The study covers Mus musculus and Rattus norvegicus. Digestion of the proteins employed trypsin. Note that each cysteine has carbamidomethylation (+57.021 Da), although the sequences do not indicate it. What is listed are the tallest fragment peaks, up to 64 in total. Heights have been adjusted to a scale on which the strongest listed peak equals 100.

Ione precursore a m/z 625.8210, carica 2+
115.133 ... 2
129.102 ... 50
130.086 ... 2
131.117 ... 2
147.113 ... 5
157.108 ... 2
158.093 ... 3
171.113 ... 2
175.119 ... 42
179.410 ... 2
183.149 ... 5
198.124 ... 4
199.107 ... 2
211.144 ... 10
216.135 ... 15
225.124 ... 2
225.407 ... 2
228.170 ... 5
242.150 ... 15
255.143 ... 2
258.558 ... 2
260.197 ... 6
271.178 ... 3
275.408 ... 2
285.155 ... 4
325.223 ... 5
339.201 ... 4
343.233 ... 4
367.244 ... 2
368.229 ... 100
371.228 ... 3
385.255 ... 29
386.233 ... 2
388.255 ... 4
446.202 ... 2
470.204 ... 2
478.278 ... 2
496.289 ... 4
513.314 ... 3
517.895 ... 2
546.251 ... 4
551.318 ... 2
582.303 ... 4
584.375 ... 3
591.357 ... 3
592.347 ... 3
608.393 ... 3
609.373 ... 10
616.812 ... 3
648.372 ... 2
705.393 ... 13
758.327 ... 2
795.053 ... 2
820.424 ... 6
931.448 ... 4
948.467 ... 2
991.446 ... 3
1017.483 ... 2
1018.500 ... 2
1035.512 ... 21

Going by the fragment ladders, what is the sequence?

Precursor m/z 625.8210 at 2+ works out to 1249.627 Da neutral mass.

For the y series, read from the C-terminus and start from water plus a proton (19.018):
y1 147.113: +128.095 = K
y2 260.197: +113.084 = L/I
y3 388.255: +128.058 = Q
y4 551.318: +163.063 = Y
y5 648.372: +97.054 = P
y6 705.393: +57.021 = G
y7 820.424: +115.031 = D
y9 1035.512: +215.088 = a gap that could be N + T, or Q + S
Taking the last y ion from MH+ leaves 215.12 = a gap that could be K + S

b series, read from the N-terminus, beginning at a proton (1.007):
b2 216.135: +215.128 = a gap that could be K + S
b ion 546.251: +330.116 = a gap, left open
b ion 991.446: +445.195 = a gap, left open
The gap from the last b ion to the whole peptide (MH+, less water) is 241.18, which corresponds to a gap that could be K + L/I

What the steps support is [215.128 Da][215.088 Da]DGPYQLK; they leave the rest open. Leu and Ile weigh the same, so both are written L.

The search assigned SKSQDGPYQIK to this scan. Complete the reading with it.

SK accounts for the 215.128 gap (calc. 215.127).
SQ accounts for the 215.088 gap (calc. 215.091).
Its calculated mass is 1249.630 Da, and the precursor gives 1249.627.

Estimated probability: 0.99
Peaks accounted for:
147.113  y1
260.197  y2
388.255  y3
551.318  y4
648.372  y5
705.393  y6
820.424  y7
1035.512  y9
582.303  y10²⁺
216.135  b2
546.251  b5
991.446  b9
129.102  y1-H2O
130.086  y1-NH3
371.228  y3-NH3
931.448  y8-NH3
198.124  b2-H2O
199.107  b2-NH3
285.155  b3-H2O
616.812  precursor-H2O²⁺
446.202  int. GPYQ